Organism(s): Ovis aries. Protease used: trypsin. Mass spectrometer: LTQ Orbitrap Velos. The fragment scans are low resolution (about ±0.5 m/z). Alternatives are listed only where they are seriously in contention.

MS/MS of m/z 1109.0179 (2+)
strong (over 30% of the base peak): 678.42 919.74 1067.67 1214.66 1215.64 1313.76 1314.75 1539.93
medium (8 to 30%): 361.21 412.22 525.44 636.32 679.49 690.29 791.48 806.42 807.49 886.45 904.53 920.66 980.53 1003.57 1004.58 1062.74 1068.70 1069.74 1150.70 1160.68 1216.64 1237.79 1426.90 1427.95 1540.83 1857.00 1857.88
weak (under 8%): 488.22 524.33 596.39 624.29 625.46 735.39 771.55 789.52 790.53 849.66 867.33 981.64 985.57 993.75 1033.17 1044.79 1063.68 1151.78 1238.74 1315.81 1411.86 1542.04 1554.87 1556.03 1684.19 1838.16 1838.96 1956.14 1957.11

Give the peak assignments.
361.21 [y3 +VSR]; 524.33 [y4 +Y]; 678.42 [y6 +PG]; 806.42 [y7 +Q]; 980.53 [y8 +C[Propionamide]]; 1067.67 [y9 +S]; 1214.66 [y10 +F]; 1313.76 [y11 +V]; 1426.90 [y12 +I]; 1554.87 [y13 +Q]; 1838.16 [y16 +PGE]; 919.74 [y16^2]; 791.48 [b7]; 904.53 [b8 +I]; 1003.57 [b9 +V]; 1150.70 [b10 +F]; 1237.79 [b11 +S]; 1411.86 [b12 +C[Propionamide]]; 1539.93 [b13 +Q]; 1857.00 [b16 +PGY]; 1956.14 [b17 +V]; 789.52 [y7-NH3]; 525.44 [y9-H2O^2]; 886.45 [b8-H2O]; 985.57 [b9-H2O]; 679.49 [y6 13C]; 807.49 [y7 13C]; 981.64 [y8 13C]; 1004.58 [b9 13C]; 1068.70 [y9 13C]; 1151.78 [b10 13C]; 1215.64 [y10 13C]; 1238.74 [b11 13C]; 1314.75 [y11 13C]; 1427.95 [y12 13C]; 1540.83 [b13 13C]; 1857.88 [b16 13C]; 1957.11 [b17 13C]

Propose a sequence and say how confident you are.
SYEPGEQIVFSC[Propionamide]QPGYVSR (90%)

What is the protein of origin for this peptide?
Apolipoprotein H (APOH, A0AC11D625), residues 40 to 58.

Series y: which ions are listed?
y3, y4, y6, y7, y8, y9, y10, y11, y12, y13 and y16.